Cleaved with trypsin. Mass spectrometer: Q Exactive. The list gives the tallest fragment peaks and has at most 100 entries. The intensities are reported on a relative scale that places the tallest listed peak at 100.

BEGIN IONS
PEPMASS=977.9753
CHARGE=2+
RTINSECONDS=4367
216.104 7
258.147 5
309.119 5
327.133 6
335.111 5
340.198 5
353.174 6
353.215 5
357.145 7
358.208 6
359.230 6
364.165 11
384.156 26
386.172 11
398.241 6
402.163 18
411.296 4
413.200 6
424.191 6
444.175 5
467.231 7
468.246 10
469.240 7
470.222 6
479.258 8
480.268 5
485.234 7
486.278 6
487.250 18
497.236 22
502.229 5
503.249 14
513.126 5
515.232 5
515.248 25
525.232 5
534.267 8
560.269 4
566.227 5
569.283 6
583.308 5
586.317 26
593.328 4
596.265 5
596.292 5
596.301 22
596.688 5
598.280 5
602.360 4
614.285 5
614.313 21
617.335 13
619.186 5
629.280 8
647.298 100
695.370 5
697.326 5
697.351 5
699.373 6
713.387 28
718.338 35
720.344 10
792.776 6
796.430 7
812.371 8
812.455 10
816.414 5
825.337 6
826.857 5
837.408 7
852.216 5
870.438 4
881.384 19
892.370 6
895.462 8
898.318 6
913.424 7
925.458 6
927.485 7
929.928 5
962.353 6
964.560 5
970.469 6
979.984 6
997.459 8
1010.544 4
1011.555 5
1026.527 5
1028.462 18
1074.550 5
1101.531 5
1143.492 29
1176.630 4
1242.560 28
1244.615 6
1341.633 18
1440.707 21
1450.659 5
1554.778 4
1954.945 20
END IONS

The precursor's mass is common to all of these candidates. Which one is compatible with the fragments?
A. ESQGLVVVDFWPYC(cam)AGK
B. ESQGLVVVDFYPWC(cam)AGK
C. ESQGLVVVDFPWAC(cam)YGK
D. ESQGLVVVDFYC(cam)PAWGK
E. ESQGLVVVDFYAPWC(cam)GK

The answer is E, ESQGLVVVDFYAPWC(cam)GK.

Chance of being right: 0.99
Peak assignments: y3 +C(cam)GK (364.165), y5 +PW (647.298), y6 +A (718.338), y7 +Y (881.384), y8 +F (1028.462), y9 +D (1143.492), y10 +V (1242.560), y11 +V (1341.633), y12 +V (1440.707), b4 (402.163), b5 +L (515.248), b6 +V (614.313), b7 +V (713.387), b8 +V (812.455), b9 +D (927.485), b10 +F (1074.550), b3-H2O (327.133), b4-H2O (384.156), b5-H2O (497.236), b6-H2O (596.301), b7-H2O (695.370), a5 (487.250), a6 (586.317), precursor (1954.945), int QGLV (398.241), int LVVV (411.296), int VDFY (525.232)